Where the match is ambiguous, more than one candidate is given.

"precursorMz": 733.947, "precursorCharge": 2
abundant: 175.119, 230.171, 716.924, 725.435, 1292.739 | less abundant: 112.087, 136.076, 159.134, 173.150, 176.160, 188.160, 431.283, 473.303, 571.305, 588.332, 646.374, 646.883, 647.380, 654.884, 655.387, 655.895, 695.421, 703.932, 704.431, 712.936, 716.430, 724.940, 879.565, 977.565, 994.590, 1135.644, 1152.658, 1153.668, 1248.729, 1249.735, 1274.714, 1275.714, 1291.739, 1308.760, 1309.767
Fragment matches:
precursor-NH3 2+: 725.435
tag ion: 230.171
y1: 175.119
precursor-H2O 2+: 724.940
y5: 879.565
b3: 588.332
b3-NH3: 571.305
y5-H2O 2+: 431.283
y6: 994.590
Imm-R-NH3: 112.087
b2: 473.303
y6-NH3: 977.565
Hits:
- [TMT6plex]-SRDSFLK[TMT6plex]R, 90%
Modifications: a TMT 6/10/11-plex tag on the N-terminus and a TMT 6/10/11-plex tag on K7
Matched intensity: 46%
Species: Mus musculus
Observed mass: 1465.879 Da
Stretches of unproven order: S1-R2, S4-K7

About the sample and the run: Sampled organism(s): Mus musculus. The study asks how a stem-loop in the 5' UTR of mouse Hoxa9 mRNA recruits ribosomes through rRNA expansion segment ES9S. RNA-protein complexes were pulled down with 4xS1m-aptamer fusion RNAs (Hoxa9 elements P3 and P4 in C3H/10T1/2 cell lysate; Hoxa9 IRES180 and an unrelated viral IRES in E11.5 embryo lysate) against an aptamer-only control, and quantified by TMT 6plex. Sample details: strain: C3H/10T1/2; material: cell lysate; extract: 4xS1m aptamer RNA pulldown, RNase A eluate. Protease: trypsin. Acquisition details: instrument LTQ Orbitrap Elite, fragmentation HCD.